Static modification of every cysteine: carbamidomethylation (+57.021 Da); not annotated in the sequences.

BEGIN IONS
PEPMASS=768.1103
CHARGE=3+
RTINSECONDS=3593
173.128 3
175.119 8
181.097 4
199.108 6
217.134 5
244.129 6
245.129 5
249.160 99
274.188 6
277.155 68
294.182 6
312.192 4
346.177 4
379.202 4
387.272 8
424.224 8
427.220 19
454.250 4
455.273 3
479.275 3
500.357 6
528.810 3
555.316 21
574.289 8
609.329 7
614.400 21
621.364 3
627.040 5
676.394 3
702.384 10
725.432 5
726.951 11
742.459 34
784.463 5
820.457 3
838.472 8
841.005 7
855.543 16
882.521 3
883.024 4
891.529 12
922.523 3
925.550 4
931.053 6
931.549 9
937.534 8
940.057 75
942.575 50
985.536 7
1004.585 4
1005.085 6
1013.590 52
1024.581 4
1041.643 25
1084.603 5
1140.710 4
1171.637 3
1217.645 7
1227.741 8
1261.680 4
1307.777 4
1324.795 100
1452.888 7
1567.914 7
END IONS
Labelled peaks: 175.119 y1, 181.097 internal-PT-18, 199.108 internal-PT, 217.134 internal-FP-28, 244.129 internal-DK, 245.129 internal-FP, 249.160 a2, 274.188 y2, 277.155 b2, 294.182 internal-PTL-18, 312.192 internal-PTL, 346.177 internal-FPT, 387.272 y3, 424.224 b3, 427.220 internal-PTLD, 500.357 y4, 555.316 internal-PTLDK, 614.400 y5, 627.040 y17^3, 725.432 y6-17, 726.951 y13^2, 742.459 y6, 784.463 y14^2, 841.005 y15^2, 855.543 y7, 882.521 y16-18^2, 883.024 y16-18^2 isotope, 891.529 y16^2, 925.550 y8-17, 931.053 y17-18^2, 931.549 y17-17^2, 940.057 y17^2, 942.575 y8, 1004.585 y18-18^2, 1005.085 y18-17^2, 1013.590 y18^2, 1041.643 y9, 1140.710 y10, 1227.741 y11, 1261.680 b11, 1307.777 y12-17, 1324.795 y12, 1452.888 y13, 1567.914 y14
Rank 1: YIFPTLDKPSVVSLQNLIVR, high
Modifications: none
Molecular formula: C108H176N26O29
Monoisotopic mass: 2301.3097 Da
Cleavages seen: 18 of 19
Source protein: Rho guanine nucleotide exchange factor 2 (ARHGEF2, Q92974)
Position in protein: 510-529
Organism: Homo sapiens
Measured neutral mass: 2301.309 Da

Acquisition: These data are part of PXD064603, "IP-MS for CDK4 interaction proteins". Species: Homo sapiens. The sample was digested using trypsin. The instrument in this experiment was Orbitrap Fusion Lumos; ions were fragmented by HCD.